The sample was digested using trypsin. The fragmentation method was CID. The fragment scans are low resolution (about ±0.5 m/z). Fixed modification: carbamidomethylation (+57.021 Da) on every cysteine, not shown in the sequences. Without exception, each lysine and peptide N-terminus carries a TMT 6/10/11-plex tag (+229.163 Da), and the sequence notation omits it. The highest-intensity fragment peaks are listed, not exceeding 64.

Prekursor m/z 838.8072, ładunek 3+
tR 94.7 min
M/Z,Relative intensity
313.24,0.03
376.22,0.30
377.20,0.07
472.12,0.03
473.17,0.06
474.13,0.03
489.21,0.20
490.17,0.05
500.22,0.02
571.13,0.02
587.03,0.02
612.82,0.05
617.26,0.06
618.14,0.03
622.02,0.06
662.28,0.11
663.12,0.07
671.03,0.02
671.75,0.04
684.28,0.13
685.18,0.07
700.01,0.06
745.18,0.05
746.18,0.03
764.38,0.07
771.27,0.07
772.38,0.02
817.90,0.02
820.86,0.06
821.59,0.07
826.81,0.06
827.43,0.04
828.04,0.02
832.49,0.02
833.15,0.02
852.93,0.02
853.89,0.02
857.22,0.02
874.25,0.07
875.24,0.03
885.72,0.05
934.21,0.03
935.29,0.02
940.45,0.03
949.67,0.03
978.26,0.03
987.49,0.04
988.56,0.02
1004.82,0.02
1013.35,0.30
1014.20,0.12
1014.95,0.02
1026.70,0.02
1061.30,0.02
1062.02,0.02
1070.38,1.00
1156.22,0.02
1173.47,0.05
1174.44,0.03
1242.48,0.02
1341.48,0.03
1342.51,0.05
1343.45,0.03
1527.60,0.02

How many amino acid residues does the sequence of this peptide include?
Number of residues: 19.

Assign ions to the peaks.
376.22: y1 +K | 489.21: y2 +L | 617.26: y3 +Q | 874.25: y5 +EQ | 987.49: y6 +L | 1173.47: y8 +GE | 472.12: b2 +EI | 684.28: b4 +VI | 771.27: b5 +S | 1242.48: b10 | 1341.48: b11 +V | 700.01: b12²⁺ +G | 1527.60: b13 +E | 764.38: b13²⁺ | 820.86: b14²⁺ +L | 1070.38: b18²⁺ | 612.82: b10-H2O²⁺ | 662.28: b11-H2O²⁺ | 940.45: b16-H2O²⁺ | 377.20: y1 13C | 490.17: y2 13C | 618.14: y3 13C | 685.18: b4 13C | 772.38: b5 13C | 875.24: y5 13C | 988.56: y6 13C | 1174.44: y8 13C

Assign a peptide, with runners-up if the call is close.
EIVISPASDTVGELEQQLK (very strong)

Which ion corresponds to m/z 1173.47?
What appears at m/z 1173.47 is y8, namely the last 8 residues (GELEQQLK), charge 1+.

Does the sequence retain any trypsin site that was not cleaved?
No, none.